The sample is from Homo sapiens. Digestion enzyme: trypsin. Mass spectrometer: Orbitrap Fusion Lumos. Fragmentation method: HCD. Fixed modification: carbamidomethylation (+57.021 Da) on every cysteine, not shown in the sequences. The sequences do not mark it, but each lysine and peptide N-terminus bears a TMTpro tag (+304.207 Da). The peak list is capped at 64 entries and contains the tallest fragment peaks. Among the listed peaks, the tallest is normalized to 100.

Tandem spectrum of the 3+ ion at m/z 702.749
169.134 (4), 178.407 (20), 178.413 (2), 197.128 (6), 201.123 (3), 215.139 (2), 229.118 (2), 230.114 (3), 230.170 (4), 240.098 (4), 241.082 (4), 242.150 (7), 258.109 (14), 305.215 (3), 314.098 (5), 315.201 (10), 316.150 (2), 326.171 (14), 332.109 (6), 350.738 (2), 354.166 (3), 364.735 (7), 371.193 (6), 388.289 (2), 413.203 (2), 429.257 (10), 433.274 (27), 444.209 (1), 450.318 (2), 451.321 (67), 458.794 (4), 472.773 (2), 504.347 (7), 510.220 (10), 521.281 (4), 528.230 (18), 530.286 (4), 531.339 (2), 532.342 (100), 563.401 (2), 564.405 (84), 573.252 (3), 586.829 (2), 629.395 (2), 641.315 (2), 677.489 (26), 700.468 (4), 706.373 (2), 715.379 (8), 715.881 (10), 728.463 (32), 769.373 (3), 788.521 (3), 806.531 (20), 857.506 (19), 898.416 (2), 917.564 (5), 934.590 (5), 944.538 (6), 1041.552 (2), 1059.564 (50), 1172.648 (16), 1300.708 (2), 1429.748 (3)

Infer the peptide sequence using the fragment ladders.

Precursor m/z 702.749 at 3+ works out to 2105.225 Da neutral mass.

Starting from water plus a proton (19.018), the y series reads from the C-terminus:
y1 451.321: +432.303 = K(+304.21)
y2 564.405: +113.084 = L/I
y3 677.489: +113.084 = L/I
y4 806.531: +129.042 = E
y5 934.590: +128.059 = Q
Remaining mass between the last y ion and MH+: 1171.64 = residues not identified by this step

b series (read from the N-terminus; start 1.007, a proton):
b1 433.274: +432.267 = Q with the terminal +304.21
b2 532.342: +99.068 = V
b3 629.395: +97.053 = P
b4 728.463: +99.068 = V
b5 857.506: +129.043 = E
b6 944.538: +87.032 = S
b7 1059.564: +115.026 = D
b8 1172.648: +113.084 = L/I
b9 1300.708: +128.060 = Q
b10 1429.748: +129.040 = E
Gap from the last b ion to MH+ - H2O: 658.47 = residues not identified by this step

The match is QVPVESDLQEIIK (calculated mass 2105.223 Da). The mass differences alone cannot distinguish L from I.

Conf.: 99%
What each peak is:
169.134 → int VP-28
197.128 → int VP
201.123 → int VE-28
229.118 → int VE
230.114 → int QE-28
240.098 → int QE-18
242.150 → int LQ
258.109 → int QE
305.215 → whole tag
314.098 → int ESD-18
316.150 → int VES
326.171 → int PVE
332.109 → int ESD
371.193 → int LQE
413.203 → int PVES
433.274 → b1
444.209 → int SDLQ
451.321 → y1
458.794 → y5-18(2+)
504.347 → a2
528.230 → int PVESD
532.342 → b2
564.405 → y2
629.395 → b3
641.315 → int PVESDL
677.489 → y3
700.468 → a4
728.463 → b4
788.521 → y4-18
806.531 → y4
857.506 → b5
917.564 → y5-17
934.590 → y5
944.538 → b6
1041.552 → b7-18
1059.564 → b7
1172.648 → b8
1300.708 → b9
1429.748 → b10